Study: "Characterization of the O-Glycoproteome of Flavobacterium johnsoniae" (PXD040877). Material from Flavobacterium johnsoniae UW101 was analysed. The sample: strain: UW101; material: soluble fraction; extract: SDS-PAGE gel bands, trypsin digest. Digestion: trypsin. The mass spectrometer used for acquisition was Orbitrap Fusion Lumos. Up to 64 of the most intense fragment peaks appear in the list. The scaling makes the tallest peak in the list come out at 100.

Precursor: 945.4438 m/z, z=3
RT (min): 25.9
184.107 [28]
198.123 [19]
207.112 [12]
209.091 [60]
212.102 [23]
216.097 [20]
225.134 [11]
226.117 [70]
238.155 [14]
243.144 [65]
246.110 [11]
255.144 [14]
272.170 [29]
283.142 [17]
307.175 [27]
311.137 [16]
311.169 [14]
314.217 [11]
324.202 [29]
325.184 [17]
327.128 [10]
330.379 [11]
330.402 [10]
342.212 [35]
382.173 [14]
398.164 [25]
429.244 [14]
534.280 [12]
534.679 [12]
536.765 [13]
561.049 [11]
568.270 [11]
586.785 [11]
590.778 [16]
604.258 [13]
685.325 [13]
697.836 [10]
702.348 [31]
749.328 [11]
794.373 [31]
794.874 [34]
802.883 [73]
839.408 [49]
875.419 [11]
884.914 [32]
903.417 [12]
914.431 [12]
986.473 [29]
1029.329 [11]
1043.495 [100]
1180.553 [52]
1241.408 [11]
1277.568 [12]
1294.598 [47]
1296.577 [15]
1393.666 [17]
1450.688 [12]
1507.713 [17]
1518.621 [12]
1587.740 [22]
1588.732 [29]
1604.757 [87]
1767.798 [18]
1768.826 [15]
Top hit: NKVENTAYFYPNVNHGFHNNTTPR
Confidence: secure, 99%
Modified residues: none | Molecular formula: C126H180N38O38 | Calculated mass: 2833.3321 Da | Precursor error: -7.9 ppm | Explained intensity: 71% | Bonds covered: 12 of 23 | Protein match: Carboxymethylenebutenolidase (Fjoh_4137, A5FCC4) | Location: 251-274 | Taxon: Flavobacterium johnsoniae | Measured neutral mass: 2833.310 Da | Order taken from the database: N1-K2, E4-Y10, N19-T22, P23-R24
Fragment annotation: 184.11: internal PN-28; 212.10: internal PN; 216.10: internal NT; 225.13: b2-18; 226.12: b2-17; 243.14: b2; 255.14: y2-17; 272.17: y2; 283.14: internal YF-28; 311.14: internal YF; 311.17: internal PNV; 314.22: a3; 324.20: b3-18; 325.18: b3-17; 342.21: b3; 382.17: internal AYF; 568.27: b5-17; 590.78: y10^2+; 685.33: y6-17; 702.35: y6; 794.37: y14-17^2+; 794.87: y14-17^2+ M+1; 802.88: y14^2+; 839.41: y7; 903.42: b8-17; 986.47: y8; 1043.50: y9; 1180.55: y10; 1277.57: y11-17; 1294.60: y11; 1393.67: y12; 1507.71: y13; 1587.74: y14-17; 1588.73: y14-17 M+1; 1604.76: y14